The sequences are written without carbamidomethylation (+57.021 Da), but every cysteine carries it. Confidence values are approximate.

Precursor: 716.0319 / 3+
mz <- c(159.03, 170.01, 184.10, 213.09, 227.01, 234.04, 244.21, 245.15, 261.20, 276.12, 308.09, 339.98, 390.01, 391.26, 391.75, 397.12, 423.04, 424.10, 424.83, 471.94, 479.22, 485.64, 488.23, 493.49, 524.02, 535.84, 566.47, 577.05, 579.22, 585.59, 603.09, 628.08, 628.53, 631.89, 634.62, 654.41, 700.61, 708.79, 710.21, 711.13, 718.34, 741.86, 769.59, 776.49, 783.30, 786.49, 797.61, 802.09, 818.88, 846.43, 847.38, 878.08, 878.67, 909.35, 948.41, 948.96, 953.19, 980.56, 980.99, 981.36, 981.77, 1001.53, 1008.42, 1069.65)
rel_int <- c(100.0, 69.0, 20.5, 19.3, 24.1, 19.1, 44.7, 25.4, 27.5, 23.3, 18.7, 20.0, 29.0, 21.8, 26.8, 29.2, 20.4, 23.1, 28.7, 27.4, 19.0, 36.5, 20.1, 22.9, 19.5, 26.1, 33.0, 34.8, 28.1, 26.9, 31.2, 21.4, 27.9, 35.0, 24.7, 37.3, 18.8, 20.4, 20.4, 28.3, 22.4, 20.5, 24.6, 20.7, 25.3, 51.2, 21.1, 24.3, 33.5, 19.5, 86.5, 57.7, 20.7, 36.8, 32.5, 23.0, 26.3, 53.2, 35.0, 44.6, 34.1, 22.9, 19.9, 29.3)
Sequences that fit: {"WGFFQVINHGIPM[Oxidation]DVLEK": "90%"}
PTMs: oxidation on M13; Calculated mass: 2145.0717 Da; Mass error: +1.0 ppm; Share of listed intensity explained: 20%; Order taken from the database: G2-F3, F4-I7, N8-I11, P12-M13, V15-L16, E17-K18
Peaks accounted for: 276.12 -> y2, 488.23 -> y4, 603.09 -> y5, 847.38 -> y7, 634.62 -> y11(2+), 878.67 -> y15(2+), 980.56 -> y17(2+), 710.21 -> parent-H2O(3+), 159.03 -> W immonium

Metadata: Species: Arabidopsis thaliana. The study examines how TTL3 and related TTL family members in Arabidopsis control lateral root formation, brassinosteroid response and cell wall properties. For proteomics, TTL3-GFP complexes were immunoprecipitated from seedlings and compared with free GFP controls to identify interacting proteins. Sample details: material: seedlings (2-week-old); extract: anti-GFP immunoprecipitate. Protease: trypsin. Spectra were acquired on Orbitrap Fusion. Fragment m/z values are accurate only to about 0.5.